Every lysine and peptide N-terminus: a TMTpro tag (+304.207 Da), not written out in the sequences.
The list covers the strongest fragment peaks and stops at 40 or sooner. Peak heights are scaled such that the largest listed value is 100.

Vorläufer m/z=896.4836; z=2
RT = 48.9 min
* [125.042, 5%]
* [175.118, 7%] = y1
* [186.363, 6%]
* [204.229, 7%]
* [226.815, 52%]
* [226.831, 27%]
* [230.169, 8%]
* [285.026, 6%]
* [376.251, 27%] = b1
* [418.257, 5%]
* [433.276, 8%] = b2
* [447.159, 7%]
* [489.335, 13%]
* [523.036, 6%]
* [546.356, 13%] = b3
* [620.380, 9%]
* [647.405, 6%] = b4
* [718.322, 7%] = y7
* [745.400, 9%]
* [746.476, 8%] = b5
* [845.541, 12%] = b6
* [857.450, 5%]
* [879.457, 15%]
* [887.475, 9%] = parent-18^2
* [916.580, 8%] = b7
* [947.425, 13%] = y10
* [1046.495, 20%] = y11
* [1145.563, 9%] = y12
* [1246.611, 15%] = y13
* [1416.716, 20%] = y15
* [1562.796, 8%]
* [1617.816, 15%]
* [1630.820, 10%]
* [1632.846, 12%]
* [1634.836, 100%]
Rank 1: AGITVVAASGNNGSNR [99%]
Modifications: only the fixed ones
Formula: C67[13C]7H127N23[15N]2O26
Intensity explained: 36%
Backbone bonds with an ion: 9 of 15
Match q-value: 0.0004
Protein: Serine protease, subtilase family (Bd2269, Q6MKV8)
Protein's organism: Bdellovibrio bacteriovorus
Precursor neutral mass: 1790.953 Da

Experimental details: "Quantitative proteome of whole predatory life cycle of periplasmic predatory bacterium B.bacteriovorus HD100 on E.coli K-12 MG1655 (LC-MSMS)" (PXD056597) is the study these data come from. The sample originates from Bdellovibrio bacteriovorus HD100. Sample details: strain: HD100 and K-12 MG1655; material: cell pellet; genotype: wild type; medium: Ca/HEPES buffer. Digest: trypsin. The instrument was Orbitrap Fusion Lumos.